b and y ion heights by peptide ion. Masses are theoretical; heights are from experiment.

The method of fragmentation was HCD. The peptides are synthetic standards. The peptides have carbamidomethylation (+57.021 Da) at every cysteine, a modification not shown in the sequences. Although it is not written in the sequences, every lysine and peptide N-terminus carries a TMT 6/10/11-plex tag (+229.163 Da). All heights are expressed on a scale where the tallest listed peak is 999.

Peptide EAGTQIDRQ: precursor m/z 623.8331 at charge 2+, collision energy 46
147.076: 310 <y1>,
303.178: 949 <y2>,
359.213: 769 <b1>,
418.204: 90 <y3>,
430.250: 380 <b2>,
487.271: 599 <b3>,
531.289: 90 <y4>,
550.799: 40 <b8 2+>,
588.319: 829 <b4>,
659.347: 50 <y5>,
716.378: 999 <b5>,
760.395: 360 <y6>,
817.416: 90 <y7>,
829.462: 70 <b6>,
888.453: 270 <y8>,
944.489: 360 <b7>

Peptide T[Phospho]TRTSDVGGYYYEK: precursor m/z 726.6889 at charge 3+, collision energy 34
334.670: 140 <b3 2+>,
376.276: 729 <y1>,
385.194: 30 <b4 2+>,
411.184: 190 <b1>,
416.226: 50 <y4 2+>,
486.223: 679 <b6 2+>,
505.318: 799 <y2>,
535.758: 120 <b7 2+>,
564.268: 70 <b8 2+>,
592.779: 150 <b9 2+>,
668.382: 999 <y3>,
674.311: 210 <b10 2+>,
755.842: 90 <b11 2+>,
831.445: 460 <y4>,
833.917: 40 <y12 2+>,
837.374: 20 <b12 2+>,
884.441: 220 <y13 2+>,
901.895: 30 <b13 2+>,
994.508: 90 <y5>,
1051.530: 90 <y6>,
1108.551: 220 <y7>,
1207.620: 210 <y8>,
1322.647: 20 <y9>,
1409.679: 20 <y10>,
1510.726: 40 <y11>

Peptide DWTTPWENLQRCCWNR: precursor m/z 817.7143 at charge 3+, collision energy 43
175.119: 579 <y1>,
289.162: 110 <y2>,
345.197: 999 <b1>,
475.241: 110 <y3>,
531.276: 370 <b2>,
540.235: 20 <y7 2+>,
596.777: 20 <y8 2+>,
632.324: 410 <b3>,
635.272: 110 <y4>,
653.798: 80 <y9 2+>,
718.320: 10 <y10 2+>,
733.372: 470 <b4>,
795.302: 130 <y5>,
859.886: 60 <y12 2+>,
910.409: 20 <y13 2+>,
1016.504: 40 <b6>,
1053.973: 40 <y15 2+>,
1145.547: 30 <b7>,
1259.589: 20 <b8>

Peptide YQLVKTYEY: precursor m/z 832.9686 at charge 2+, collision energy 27
393.234: 240 <b1>,
521.292: 220 <b2>,
545.855: 280 <b5 2+>,
596.379: 290 <b6 2+>,
634.376: 240 <b3>,
677.910: 410 <b7 2+>,
733.445: 260 <b4>,
742.432: 999 <b8 2+>,
932.493: 300 <y5>,
1031.561: 200 <y6>,
1090.703: 40 <b5>,
1144.645: 180 <y7>,
1191.750: 20 <b6>,
1272.704: 260 <y8>

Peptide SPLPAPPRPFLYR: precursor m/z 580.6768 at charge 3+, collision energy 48
175.119: 639 <y1>,
317.202: 849 <b1>,
338.182: 70 <y2>,
348.197: 20 <y5 2+>,
414.255: 90 <b2>,
451.266: 50 <y3>,
474.774: 20 <y7 2+>,
523.301: 130 <y8 2+>,
527.339: 999 <b3>,
558.819: 10 <y9 2+>,
598.335: 40 <y4>,
607.346: 100 <y10 2+>,
624.392: 40 <b4>,
645.382: 20 <b10 2+>,
695.388: 370 <y5>,
712.414: 30 <y12 2+>,
1045.594: 20 <y8>,
1213.684: 10 <y10>

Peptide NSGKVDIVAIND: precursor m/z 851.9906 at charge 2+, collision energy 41
248.088: 30 <y2>,
344.213: 30 <b1>,
431.245: 20 <b2>,
488.267: 10 <b3>,
530.314: 999 <b6 2+>,
586.856: 250 <b7 2+>,
636.390: 240 <b8 2+>,
671.908: 130 <b9 2+>,
845.525: 20 <b4>,
1059.620: 90 <b6>,
1172.704: 20 <b7>,
1271.772: 20 <b8>

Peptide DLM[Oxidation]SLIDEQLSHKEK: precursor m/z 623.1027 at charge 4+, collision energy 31
333.883: 45 <y4 3+>,
362.894: 91 <y5 3+>,
376.276: 45 <y1>,
400.589: 45 <y6 3+>,
431.792: 136 <y3 2+>,
443.275: 45 <y7 3+>,
458.281: 91 <b2>,
486.289: 136 <y8 3+>,
500.321: 318 <y4 2+>,
505.318: 91 <y2>,
524.631: 136 <y9 3+>,
543.837: 726 <y5 2+>,
562.326: 182 <y10 3+>,
600.379: 545 <y6 2+>,
605.317: 136 <b3>,
662.364: 45 <b13 3+>,
664.409: 272 <y7 2+>,
692.349: 454 <b4>,
728.930: 272 <y8 2+>,
786.443: 999 <y9 2+>,
805.433: 409 <b5>,
842.985: 500 <y10 2+>,
918.517: 182 <b6>,
1033.544: 136 <b7>,
1162.586: 91 <b8>

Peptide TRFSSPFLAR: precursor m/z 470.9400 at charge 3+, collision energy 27
175.119: 999 <y1>,
244.163: 387 <b2 2+>,
246.156: 64 <y2>,
302.184: 677 <y5 2+>,
317.697: 97 <b3 2+>,
345.700: 97 <y6 2+>,
359.240: 129 <y3>,
361.213: 161 <b4 2+>,
404.729: 451 <b5 2+>,
453.256: 161 <b6 2+>,
506.309: 226 <y4>,
526.790: 644 <b7 2+>,
583.332: 935 <b8 2+>,
603.361: 548 <y5>,
618.851: 870 <b9 2+>,
690.393: 97 <y6>,
777.425: 64 <y7>,
924.494: 64 <y8>